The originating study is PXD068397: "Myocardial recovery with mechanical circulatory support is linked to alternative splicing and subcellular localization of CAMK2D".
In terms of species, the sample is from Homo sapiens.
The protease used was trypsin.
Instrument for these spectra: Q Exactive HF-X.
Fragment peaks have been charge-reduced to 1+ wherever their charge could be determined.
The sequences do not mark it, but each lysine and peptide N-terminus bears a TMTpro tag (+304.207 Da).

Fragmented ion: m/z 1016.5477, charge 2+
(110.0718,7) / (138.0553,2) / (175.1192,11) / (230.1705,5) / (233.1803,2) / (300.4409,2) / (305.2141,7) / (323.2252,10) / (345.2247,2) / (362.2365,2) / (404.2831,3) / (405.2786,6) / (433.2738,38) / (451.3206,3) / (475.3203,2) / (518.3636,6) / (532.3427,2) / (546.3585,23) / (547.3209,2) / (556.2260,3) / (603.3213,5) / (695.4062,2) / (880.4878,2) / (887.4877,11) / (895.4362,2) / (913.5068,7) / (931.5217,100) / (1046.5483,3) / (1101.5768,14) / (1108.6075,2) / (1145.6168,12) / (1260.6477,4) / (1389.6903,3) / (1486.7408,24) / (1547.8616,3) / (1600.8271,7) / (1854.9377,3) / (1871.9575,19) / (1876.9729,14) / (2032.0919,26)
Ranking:
1) QLPEDVDPTSVTSALR (confidence 0.99)
Theoretical neutral mass: 2031.0809 Da | Protein match: Heat shock protein beta-7 (HSPB7, Q9UBY9) | Organism: Homo sapiens | Observed mass: 2031.081 Da | Order not shown by the fragments: P8-V11, T12-L15
Peak identities:
y1: 175.1192
intact tag: 305.2141
a1: 405.2786
b1: 433.2738
a2: 518.3636
b2: 546.3585
y5: 547.3209
internal PEDVD: 556.2260
b5: 887.4877
y9-H2O: 913.5068
y9: 931.5217
y10: 1046.5483
b7: 1101.5768
y11: 1145.6168
y12: 1260.6477
y13: 1389.6903
y14: 1486.7408
p: 2032.0919